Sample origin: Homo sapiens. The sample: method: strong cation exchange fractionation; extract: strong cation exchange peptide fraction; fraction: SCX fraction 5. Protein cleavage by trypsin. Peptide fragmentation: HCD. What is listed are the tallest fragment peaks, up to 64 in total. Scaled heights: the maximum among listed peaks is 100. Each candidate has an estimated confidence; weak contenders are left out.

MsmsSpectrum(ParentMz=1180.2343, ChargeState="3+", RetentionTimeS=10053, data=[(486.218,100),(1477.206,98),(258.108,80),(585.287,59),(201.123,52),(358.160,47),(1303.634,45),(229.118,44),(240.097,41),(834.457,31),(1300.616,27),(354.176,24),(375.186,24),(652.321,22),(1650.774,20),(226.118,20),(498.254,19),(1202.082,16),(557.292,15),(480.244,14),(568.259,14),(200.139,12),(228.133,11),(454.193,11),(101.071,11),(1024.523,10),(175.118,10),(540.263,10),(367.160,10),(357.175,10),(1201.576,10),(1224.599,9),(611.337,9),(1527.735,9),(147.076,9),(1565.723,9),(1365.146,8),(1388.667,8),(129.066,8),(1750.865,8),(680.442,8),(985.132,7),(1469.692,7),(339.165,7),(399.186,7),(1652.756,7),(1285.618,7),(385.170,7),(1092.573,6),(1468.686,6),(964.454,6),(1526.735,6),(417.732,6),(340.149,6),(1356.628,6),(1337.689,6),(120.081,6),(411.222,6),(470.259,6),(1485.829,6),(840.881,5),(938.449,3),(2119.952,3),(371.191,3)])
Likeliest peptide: DIEQVPQQPTYVQALFDFDPQEDGELGFRR at M+1 - high
Chemical formula: C158H233N41O52 | Monoisotopic mass: 3536.6848 Da | Explained intensity: 77% | Organism: Homo sapiens | Residues whose order the peaks leave open: D1-I2, P6-Q8, P9-T10, Y11-Q13, A14-F16, F18-D19, P20-D23, G24-R29
Ion assignments: 486.218 -> b4 | 1477.206 -> y25^2+ | 258.108 -> internal-EQ | 585.287 -> b5 | 201.123 -> a2 | 358.160 -> b3 | 1303.634 -> y11 | 229.118 -> b2 | 240.097 -> internal-EQ-H2O | 834.457 -> y7 | 1300.616 -> y22^2+ | 354.176 -> internal-PQQ | 652.321 -> y11^2+ | 226.118 -> internal-PQ | 1202.082 -> y20^2+ 13C | 557.292 -> a5 | 568.259 -> b5-NH3 | 200.139 -> internal-QV-CO | 228.133 -> internal-QV | 101.071 -> Imm-Q | 175.118 -> y1 | 357.175 -> internal-EQV | 1201.576 -> y20^2+ | 1527.735 -> b13 13C | 1565.723 -> y13 | 339.165 -> internal-EQV-H2O | 1285.618 -> y11-H2O | 1468.686 -> y25-NH3^2+ | 1526.735 -> b13 | 417.732 -> y7^2+ | 340.149 -> b3-H2O | 120.081 -> Imm-F | 470.259 -> internal-IEQV | 840.881 -> y14^2+ | 938.449 -> b8 | 371.191 -> internal-IEQ